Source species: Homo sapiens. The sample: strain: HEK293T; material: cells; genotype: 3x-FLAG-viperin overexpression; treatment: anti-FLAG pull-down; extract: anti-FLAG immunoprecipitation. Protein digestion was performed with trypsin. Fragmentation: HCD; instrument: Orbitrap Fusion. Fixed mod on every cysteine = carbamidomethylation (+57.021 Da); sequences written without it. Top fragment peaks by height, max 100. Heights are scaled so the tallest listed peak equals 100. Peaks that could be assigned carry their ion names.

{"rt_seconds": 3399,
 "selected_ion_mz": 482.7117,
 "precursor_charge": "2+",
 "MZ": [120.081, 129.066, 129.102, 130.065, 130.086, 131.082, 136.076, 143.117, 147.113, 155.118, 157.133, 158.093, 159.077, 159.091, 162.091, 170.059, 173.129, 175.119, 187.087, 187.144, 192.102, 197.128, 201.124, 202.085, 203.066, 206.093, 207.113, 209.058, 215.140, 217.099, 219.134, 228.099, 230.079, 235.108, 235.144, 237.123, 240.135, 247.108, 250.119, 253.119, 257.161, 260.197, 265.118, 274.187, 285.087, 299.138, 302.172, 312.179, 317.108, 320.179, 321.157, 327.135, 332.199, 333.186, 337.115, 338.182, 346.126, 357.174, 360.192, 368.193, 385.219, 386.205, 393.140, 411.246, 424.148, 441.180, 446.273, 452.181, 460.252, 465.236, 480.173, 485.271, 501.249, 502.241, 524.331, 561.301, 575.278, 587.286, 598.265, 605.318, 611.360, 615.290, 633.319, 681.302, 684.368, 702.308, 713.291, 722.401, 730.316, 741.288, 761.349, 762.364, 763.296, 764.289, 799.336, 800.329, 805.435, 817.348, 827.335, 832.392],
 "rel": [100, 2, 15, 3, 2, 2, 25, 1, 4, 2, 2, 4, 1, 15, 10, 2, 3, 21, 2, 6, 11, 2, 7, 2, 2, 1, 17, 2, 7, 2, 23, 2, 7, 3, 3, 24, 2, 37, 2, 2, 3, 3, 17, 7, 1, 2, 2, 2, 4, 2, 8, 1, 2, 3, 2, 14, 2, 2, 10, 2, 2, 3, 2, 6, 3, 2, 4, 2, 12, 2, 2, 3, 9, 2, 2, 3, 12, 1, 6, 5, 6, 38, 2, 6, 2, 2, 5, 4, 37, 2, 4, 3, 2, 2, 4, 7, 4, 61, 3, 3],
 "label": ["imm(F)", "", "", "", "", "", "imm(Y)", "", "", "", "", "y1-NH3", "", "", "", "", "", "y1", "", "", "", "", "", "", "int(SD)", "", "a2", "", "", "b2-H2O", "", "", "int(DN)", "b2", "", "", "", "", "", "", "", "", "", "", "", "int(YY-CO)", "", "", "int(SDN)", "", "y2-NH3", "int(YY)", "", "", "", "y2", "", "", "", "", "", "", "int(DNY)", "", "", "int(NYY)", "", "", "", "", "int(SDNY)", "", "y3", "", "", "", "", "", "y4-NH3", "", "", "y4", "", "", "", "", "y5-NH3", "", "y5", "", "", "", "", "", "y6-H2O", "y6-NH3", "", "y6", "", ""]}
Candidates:
  FSDNYYR [near certain]
Mods: none; Intensity explained: 52%; Bonds covered: 6 of 6; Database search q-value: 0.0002; Organism: Homo sapiens; Neutral mass: 963.409 Da